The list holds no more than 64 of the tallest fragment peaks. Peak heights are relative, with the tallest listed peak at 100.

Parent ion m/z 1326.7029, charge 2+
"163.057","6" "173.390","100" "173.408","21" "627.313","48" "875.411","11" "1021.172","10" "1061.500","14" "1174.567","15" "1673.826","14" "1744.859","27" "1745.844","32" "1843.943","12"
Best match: LLQGVGGALVAANSGAVIADTFPPEQ[Deamidated]R
ID confidence: 0.85
Formula: C117H190N32O38; Explained intensity: 46%; Bonds covered: 7 of 26; Protein: Antiseptic resistance protein (qacA1, A0A0D8FS87); Measured neutral mass: 2651.391 Da; Order taken from the database: L1-L9, A12-V17, A19-D20, T21-F22, P23-R27
Peak assignments: y5 (627.313), y7 (875.411), y9 (1061.500), y10 (1174.567), y16 (1673.826), y17 (1744.859), y18 (1843.943)

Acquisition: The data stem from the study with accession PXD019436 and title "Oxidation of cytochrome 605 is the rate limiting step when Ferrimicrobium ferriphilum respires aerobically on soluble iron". Derived from Ferrimicrobium acidiphilum DSM 19497. Conditions of this sample: run type: fraction series; strain: DSM 19497; material: cells; fraction: basic reverse phase fraction 02. The proteins were cleaved with trypsin. The spectra come from Orbitrap Fusion, and fragmentation was by HCD.